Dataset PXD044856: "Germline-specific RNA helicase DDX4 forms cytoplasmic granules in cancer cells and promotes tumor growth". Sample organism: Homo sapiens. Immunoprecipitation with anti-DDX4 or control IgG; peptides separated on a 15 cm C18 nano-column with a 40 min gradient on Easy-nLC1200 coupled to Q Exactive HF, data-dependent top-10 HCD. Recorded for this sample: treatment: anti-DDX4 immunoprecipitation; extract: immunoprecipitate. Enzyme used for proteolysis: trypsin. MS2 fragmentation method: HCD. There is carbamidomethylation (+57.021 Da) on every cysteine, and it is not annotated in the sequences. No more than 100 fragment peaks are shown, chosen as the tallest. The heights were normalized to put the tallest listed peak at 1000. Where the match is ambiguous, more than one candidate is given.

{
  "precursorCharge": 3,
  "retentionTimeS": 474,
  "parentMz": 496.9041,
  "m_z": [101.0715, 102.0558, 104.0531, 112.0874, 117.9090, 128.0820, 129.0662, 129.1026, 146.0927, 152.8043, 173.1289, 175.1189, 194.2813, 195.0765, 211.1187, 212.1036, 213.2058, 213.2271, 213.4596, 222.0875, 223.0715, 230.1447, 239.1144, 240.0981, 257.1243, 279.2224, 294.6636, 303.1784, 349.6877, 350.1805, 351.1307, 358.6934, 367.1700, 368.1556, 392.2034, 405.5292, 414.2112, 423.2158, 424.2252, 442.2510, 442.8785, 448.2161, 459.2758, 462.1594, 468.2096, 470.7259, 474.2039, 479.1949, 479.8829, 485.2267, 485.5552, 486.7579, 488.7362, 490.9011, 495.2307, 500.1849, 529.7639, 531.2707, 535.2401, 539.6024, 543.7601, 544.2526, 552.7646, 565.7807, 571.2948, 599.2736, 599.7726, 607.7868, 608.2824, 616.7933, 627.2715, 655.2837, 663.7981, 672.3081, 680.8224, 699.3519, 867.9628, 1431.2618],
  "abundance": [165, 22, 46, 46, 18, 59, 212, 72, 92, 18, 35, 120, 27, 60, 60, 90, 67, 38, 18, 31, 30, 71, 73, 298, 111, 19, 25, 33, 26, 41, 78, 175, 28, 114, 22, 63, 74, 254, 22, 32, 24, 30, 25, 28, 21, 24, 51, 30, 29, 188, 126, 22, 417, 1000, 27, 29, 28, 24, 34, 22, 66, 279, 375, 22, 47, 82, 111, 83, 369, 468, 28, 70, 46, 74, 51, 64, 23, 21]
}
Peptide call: QQQQMEQERQR, 0.99
Formula: C57H97N23O22S | Monoisotopic mass: 1487.6899 Da | Precursor mass error: +0.4 ppm | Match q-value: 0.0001 | Organism: Homo sapiens | Stretches of unproven order: none
Peak assignments: a1 (101.0715), imm E (102.0558), imm M (104.0531), imm R-NH3 (112.0874), y1 (175.1189), y3²⁺ (230.1447), b2-H2O (239.1144), b2-NH3 (240.0981), b2 (257.1243), y4²⁺ (294.6636), y2 (303.1784), y5-H2O²⁺ (349.6877), y5-NH3²⁺ (350.1805), y5²⁺ (358.6934), b3-H2O (367.1700), b3-NH3 (368.1556), y6-H2O²⁺ (414.2112), y6²⁺ (423.2158), y3-NH3 (442.2510), y3 (459.2758), y7²⁺ (488.7362), p-H2O³⁺ (490.9011), b4-H2O (495.2307), y8-H2O²⁺ (543.7601), y8-NH3²⁺ (544.2526), y8²⁺ (552.7646), y4-NH3 (571.2948), y9-H2O²⁺ (607.7868), y9-NH3²⁺ (608.2824), y9²⁺ (616.7933), y10-NH3²⁺ (672.3081), y10²⁺ (680.8224), y5-NH3 (699.3519)